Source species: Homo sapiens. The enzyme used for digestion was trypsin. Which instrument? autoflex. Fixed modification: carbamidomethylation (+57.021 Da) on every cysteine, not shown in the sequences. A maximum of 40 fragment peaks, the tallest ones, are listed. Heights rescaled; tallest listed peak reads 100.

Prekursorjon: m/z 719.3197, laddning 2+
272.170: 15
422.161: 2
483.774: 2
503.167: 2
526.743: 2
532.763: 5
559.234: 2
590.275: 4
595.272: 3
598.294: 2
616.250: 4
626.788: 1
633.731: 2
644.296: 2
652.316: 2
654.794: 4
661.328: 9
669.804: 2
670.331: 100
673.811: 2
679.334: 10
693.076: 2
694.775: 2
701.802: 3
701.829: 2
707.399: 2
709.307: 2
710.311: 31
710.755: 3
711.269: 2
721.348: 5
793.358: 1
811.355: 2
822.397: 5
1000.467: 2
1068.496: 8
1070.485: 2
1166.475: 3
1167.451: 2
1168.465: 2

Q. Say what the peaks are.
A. 272.17 y2 +PR, 595.27 y4 +RS(ph), 709.31 y5 +N, 822.40 y6 +L, 532.76 y8(2+) +EI, 590.28 y9(2+) +D, 654.79 y10(2+) +E, 503.17 b4, 616.25 b5 +I, 1166.48 b9, 483.77 y8-H3PO4(2+), 1068.50 b9-H3PO4, 670.33 p-H3PO4(2+), 710.31 p-H2O(2+)

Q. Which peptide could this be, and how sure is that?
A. EEDEILNRS(ph)PR (confidence 99%)

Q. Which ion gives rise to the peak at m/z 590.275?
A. m/z 590.275 = y9(2+); the last 9 residues (DEILNRSPR), charge 2+.